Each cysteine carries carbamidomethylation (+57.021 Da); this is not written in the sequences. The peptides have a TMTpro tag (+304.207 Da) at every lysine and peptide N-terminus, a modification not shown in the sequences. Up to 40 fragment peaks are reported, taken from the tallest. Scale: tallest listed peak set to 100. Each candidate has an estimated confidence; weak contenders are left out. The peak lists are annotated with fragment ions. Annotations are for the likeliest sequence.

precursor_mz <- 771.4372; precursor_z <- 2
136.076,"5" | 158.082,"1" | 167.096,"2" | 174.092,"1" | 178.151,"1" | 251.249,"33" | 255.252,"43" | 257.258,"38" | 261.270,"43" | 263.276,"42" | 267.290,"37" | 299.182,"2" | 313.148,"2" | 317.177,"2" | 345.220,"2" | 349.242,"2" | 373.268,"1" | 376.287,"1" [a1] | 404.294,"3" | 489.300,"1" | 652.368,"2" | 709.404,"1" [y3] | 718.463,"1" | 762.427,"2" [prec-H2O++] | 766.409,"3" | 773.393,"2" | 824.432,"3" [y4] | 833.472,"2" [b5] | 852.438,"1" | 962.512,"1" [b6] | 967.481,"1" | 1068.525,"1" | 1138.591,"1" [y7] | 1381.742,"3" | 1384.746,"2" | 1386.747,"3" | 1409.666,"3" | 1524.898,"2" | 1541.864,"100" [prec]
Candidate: VTNVDEEK - 90%
Chemical formula: C54[13C]14H114N12[15N]4O23 | Calculated mass: 1540.8594 Da | Precursor error: +0.3 ppm | Bonds covered: 4 of 7 | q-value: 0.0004 | Stretches of unproven order: T2-V4, E7-K8

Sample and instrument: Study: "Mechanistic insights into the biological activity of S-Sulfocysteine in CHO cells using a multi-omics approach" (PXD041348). organism=Cricetulus griseus. Sample conditions: run type: fraction series; strain: CHO-K1 GS; material: cells; extract: tryptic peptides, high pH reversed-phase fraction; fraction: fraction 1. Digestion: trypsin. Instrument | timsTOF Pro.